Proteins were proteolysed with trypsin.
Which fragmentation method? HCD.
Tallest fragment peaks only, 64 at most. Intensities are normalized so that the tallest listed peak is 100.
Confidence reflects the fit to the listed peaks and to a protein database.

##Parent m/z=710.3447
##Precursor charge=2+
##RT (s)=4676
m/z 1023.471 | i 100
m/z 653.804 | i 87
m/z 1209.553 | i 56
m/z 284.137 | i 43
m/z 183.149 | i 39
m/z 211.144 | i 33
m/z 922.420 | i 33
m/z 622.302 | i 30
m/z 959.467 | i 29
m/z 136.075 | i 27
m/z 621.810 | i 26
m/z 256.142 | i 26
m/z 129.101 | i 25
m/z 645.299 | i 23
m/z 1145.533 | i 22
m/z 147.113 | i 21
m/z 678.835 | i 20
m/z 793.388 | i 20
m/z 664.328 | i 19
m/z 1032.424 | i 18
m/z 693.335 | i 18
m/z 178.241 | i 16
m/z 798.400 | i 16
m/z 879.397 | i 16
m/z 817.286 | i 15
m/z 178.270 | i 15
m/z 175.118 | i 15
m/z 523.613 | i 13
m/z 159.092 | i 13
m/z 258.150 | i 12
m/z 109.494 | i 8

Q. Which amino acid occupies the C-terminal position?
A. Lysine (K)

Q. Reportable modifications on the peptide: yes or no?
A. Yes, the peptide is modified: oxidation on M8.

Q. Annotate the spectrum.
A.
- y1-H2O, 129.10
- y1, 147.11
- W immonium, 159.09
- a2, 183.15
- b2, 211.14
- y2-NH3, 258.15
- int. PW, 284.14
- y10-NH3 2+, 645.30
- y10 2+, 653.80
- y5, 664.33
- y6, 793.39
- y7, 922.42
- y8-CH4SO, 959.47
- y8, 1023.47
- b8, 1032.42
- b9, 1145.53
- y9, 1209.55

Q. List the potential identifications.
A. LPWTEEEM[Oxidation]IQK
Reliability: 99%